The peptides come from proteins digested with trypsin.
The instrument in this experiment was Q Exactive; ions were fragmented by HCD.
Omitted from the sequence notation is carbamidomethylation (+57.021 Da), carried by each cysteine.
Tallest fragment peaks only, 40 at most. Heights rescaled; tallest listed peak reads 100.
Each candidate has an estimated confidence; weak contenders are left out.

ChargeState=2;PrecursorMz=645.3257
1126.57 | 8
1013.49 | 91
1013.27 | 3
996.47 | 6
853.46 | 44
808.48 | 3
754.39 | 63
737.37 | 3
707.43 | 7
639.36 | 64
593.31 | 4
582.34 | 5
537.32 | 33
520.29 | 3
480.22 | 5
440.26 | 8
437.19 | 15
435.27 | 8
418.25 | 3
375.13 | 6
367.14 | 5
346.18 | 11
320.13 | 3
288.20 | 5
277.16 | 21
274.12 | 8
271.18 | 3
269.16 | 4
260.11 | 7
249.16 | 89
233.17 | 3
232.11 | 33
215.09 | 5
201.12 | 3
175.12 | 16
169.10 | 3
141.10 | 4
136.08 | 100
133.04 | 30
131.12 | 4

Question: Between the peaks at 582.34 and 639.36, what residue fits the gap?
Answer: The two peaks differ by 57.02; this matches glycine (G), residue mass 57.02.

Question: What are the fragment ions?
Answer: {"y1": 175.12, "y2": 288.20, "y3": 435.27, "y4": 582.34, "y5": 639.36, "y6": 754.39, "y7": 853.46, "y8": 1013.49, "y9": 1126.57, "b2": 277.16, "b3": 437.19, "y2-NH3": 271.18, "y3-NH3": 418.25, "y6-NH3": 737.37, "y8-NH3": 996.47, "a2": 249.16, "CV-CO internal": 232.11, "CV internal": 260.11, "LC internal": 274.12, "DGF internal": 320.13, "CVD internal": 375.13, "immonium C(cam)": 133.04, "immonium Y": 136.08}

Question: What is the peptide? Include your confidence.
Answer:
1. YLCVDGFFLR 99%

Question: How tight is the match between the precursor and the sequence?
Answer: Error +7.3 ppm vs. calculated m/z 645.3210.

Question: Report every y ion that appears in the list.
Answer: y1, y2, y3, y4, y5, y6, y7, y8 and y9.

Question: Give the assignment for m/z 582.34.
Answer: m/z 582.34, ion y4, the last 4 residues (FFLR), charge 1+.